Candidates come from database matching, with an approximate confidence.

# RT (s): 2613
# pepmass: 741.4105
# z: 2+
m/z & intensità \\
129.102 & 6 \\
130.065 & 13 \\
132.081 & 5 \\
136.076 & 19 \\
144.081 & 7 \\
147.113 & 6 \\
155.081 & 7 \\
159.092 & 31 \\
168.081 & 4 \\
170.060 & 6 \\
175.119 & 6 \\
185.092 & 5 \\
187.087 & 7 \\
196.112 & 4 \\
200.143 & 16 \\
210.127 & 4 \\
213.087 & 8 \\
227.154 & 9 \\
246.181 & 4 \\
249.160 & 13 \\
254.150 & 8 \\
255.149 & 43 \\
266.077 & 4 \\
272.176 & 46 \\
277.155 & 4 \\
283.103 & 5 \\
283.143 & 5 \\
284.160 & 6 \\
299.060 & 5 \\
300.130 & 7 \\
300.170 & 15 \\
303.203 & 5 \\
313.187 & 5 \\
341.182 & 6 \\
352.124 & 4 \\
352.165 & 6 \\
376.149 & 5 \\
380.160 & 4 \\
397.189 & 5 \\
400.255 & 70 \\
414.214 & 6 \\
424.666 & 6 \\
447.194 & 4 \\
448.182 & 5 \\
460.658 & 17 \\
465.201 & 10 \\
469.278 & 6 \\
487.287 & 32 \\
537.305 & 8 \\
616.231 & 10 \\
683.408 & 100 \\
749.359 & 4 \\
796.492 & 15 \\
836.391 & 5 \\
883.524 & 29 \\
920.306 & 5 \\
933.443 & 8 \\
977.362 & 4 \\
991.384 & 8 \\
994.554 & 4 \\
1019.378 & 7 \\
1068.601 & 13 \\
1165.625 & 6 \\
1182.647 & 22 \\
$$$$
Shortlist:
1. WLNGQSLPVSPGVK, probability 99%
Modified residues: none
Monoisotopic mass: 1480.8038 Da
Error: +1.8 ppm
Intensity explained: 61%
Protein: Pregnancy-specific beta-1-glycoprotein 9 (PSG9, Q00887)
Position in protein: 274-287
Neutral mass: 1480.806 Da
Order not fixed by the main ion series: W1-L2, G4-Q5, P8-V9
Peak identities: {"147.113": "y1", "246.181": "y2", "303.203": "y3", "400.255": "y4", "487.287": "y5", "683.408": "y7", "796.492": "y8", "883.524": "y9", "1068.601": "y11", "1182.647": "y12", "300.170": "b2", "414.214": "b3", "129.102": "y1-H2O", "469.278": "y5-H2O", "994.554": "y10-NH3", "1165.625": "y12-NH3", "397.189": "b3-NH3", "272.176": "a2", "155.081": "PG internal", "185.092": "SP internal", "254.150": "PGV internal", "284.160": "PVS internal", "300.130": "NGQ internal", "341.182": "VSPG internal", "537.305": "PVSPGV internal", "159.092": "immonium W"}

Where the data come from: Sample species: Homo sapiens. Dissociation method: HCD.